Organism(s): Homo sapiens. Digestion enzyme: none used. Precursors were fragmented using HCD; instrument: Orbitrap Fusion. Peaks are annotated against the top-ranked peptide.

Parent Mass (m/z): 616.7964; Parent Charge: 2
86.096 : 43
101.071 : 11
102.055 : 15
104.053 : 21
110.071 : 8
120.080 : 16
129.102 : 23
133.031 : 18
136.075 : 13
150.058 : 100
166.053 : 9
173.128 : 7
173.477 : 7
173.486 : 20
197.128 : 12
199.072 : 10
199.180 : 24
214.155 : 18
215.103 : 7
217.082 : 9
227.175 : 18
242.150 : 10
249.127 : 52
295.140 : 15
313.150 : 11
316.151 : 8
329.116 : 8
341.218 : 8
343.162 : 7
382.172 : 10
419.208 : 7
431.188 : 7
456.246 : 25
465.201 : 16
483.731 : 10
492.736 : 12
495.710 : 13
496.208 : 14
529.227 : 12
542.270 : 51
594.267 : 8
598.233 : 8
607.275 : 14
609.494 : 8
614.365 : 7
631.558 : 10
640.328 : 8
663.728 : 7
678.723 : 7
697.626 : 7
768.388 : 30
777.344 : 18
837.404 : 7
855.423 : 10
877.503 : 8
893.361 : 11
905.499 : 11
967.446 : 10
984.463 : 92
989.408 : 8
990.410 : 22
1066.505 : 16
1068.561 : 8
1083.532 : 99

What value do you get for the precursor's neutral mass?
It is 1231.578 Da, since (m/z − 1.00728) × 2 gives that value.

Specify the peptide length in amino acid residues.
Length: 11 residues.

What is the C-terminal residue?
Methionine (M).

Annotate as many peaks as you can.
86.10 is imm. L/I, 101.07 is imm. Q, 102.06 is imm. E, 104.05 is imm. M, 150.06 is y(1), 199.07 is internal SE-H2O, 199.18 is a(2), 217.08 is internal SE, 227.18 is b(2), 249.13 is y(2), 295.14 is internal PSQ-H2O, 313.15 is internal PSQ, 316.15 is internal SEV, 341.22 is b(3), 343.16 is internal LND, 456.25 is b(4), 465.20 is y(4), 529.23 is internal PSQSE, 640.33 is b(6), 768.39 is b(7), 777.34 is y(7), 837.40 is b(8)-H2O, 855.42 is b(8), 967.45 is b(9)-NH3, 984.46 is b(9), 1066.51 is b(10)-NH3, 1083.53 is b(10)

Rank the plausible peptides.
ILNDPSQSEVM (prob. 99%)